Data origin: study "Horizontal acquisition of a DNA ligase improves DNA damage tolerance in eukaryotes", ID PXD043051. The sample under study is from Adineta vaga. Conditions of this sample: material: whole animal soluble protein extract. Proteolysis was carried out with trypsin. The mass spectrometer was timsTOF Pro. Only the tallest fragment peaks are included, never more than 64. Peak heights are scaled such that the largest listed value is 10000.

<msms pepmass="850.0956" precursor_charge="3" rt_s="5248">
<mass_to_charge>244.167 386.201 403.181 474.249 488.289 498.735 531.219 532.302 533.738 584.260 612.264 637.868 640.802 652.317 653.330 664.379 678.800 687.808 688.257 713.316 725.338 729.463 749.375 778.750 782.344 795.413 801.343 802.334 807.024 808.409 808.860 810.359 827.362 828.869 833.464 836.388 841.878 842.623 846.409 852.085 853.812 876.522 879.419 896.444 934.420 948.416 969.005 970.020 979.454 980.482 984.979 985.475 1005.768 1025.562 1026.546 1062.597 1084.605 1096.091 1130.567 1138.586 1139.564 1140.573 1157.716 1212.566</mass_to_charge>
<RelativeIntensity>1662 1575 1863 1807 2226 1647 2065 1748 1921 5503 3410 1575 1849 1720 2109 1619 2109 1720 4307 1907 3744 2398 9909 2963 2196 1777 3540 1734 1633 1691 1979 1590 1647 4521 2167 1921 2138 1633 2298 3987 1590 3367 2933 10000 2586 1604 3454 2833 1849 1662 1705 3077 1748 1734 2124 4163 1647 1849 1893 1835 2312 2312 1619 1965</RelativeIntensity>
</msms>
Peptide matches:
1. C[+39.9949]AFHILTNSC[+57.0215]SVLWDKPYLLK, probability 35%
Fragment annotation: 584.260 is a5 | 612.264 is b5 | 637.868 is y10++ | 678.800 is b12-NH3++ | 725.338 is b6 | 778.750 is y19+++ | 876.522 is y7 | 969.005 is y16++ | 1025.562 is y17++ | 1062.597 is y8